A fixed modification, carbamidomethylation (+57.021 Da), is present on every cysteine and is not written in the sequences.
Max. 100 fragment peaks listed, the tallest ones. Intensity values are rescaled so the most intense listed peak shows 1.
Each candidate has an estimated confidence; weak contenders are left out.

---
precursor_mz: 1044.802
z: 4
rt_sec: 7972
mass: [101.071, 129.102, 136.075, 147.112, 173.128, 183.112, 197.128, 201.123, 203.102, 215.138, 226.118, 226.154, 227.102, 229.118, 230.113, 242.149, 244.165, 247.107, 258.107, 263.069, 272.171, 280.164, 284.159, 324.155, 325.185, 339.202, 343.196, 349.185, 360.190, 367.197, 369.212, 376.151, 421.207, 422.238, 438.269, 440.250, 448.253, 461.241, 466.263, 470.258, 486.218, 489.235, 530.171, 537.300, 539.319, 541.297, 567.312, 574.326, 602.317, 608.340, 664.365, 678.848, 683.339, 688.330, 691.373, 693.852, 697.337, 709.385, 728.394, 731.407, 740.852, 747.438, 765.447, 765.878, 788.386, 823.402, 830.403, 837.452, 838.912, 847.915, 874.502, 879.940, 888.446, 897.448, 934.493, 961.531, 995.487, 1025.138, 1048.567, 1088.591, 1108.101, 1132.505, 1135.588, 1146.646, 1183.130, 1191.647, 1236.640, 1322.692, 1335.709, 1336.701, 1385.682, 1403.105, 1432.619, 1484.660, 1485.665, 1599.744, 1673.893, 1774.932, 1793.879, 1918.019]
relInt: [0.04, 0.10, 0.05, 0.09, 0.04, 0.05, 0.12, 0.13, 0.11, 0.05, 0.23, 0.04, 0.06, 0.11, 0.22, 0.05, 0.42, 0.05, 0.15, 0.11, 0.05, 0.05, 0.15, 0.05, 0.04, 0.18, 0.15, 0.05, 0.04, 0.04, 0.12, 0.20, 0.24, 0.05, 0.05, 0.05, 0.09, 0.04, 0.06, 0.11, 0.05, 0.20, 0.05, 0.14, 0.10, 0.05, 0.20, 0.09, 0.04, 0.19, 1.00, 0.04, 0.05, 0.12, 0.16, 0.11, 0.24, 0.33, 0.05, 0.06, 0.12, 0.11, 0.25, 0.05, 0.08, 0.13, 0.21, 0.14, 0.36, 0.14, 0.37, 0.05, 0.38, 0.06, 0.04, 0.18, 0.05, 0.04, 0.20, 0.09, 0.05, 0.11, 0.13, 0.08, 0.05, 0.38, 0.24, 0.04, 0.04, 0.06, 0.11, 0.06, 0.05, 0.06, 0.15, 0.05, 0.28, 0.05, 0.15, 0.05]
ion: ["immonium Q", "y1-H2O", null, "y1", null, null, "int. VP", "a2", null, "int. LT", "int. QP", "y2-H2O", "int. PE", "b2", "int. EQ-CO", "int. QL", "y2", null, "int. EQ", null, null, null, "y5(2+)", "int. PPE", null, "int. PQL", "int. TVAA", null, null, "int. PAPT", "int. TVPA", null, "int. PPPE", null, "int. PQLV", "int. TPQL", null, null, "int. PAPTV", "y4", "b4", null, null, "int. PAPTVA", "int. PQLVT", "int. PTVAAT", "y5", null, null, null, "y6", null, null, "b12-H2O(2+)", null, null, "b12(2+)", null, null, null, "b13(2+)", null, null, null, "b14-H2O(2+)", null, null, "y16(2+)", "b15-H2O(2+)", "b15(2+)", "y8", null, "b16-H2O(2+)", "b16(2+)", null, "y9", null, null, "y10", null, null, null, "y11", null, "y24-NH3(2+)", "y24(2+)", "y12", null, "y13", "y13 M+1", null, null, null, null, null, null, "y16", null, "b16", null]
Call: EVEQPRPQDSNLSLTVPAPTVAATPQLVTSSSPLPPPEPK selected as M+1
How sure: 0.90
Backbone bonds with an ion: 18 of 39; From protein: Histone lysine demethylase PHF8 (PHF8, Q9UPP1); Species: Homo sapiens; Observed mass: 4175.179 Da (M+1 peak)

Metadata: Biological source: Homo sapiens. Sample details: method: strong cation exchange fractionation; extract: strong cation exchange peptide fraction; fraction: SCX fraction 3. Protease used: trypsin. The technique used to fragment the peptides was HCD.